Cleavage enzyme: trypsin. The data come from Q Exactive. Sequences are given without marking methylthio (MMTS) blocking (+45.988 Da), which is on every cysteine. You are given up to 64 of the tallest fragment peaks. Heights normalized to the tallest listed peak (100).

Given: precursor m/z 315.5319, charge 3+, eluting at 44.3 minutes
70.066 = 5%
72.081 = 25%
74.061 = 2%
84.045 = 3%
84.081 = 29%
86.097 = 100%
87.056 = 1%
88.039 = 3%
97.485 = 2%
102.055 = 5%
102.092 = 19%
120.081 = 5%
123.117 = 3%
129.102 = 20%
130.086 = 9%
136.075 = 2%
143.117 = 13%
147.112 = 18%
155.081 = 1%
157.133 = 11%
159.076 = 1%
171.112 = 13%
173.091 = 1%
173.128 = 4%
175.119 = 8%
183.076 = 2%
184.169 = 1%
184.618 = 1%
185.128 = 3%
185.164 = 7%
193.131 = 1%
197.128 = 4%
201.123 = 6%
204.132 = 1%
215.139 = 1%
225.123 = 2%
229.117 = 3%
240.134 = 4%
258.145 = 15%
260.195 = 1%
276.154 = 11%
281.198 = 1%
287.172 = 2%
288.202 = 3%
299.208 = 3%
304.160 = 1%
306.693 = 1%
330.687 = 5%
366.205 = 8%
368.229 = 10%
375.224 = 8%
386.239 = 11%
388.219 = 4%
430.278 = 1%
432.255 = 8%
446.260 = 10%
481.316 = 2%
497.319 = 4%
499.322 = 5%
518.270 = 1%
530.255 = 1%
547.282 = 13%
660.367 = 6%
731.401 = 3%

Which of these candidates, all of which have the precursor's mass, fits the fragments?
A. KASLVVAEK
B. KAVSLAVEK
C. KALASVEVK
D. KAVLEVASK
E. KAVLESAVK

Candidate B, KAVSLAVEK.

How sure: near certain
Marked peaks: imm. L/I at 86.10; imm. K-NH3 at 84.08; imm. V at 72.08; y1-H2O at 129.10; y1 at 147.11; y2-H2O at 258.15; int. AV at 171.11; int. AV-CO at 143.12; b4 at 386.24; int. LA-CO at 157.13; y2 at 276.15; b4-H2O at 368.23; y4 at 446.26; y1-NH3 at 130.09; y3 at 375.22; int. SL at 201.12; b5 at 499.32; imm. E at 102.06; int. SL-CO at 173.13; b3 at 299.21; imm. E-H2O at 84.05; int. LA at 185.13; int. VE at 229.12; b5-H2O at 481.32; y1 2+ at 74.06; b3-H2O at 281.20; b4-H2O 2+ at 184.62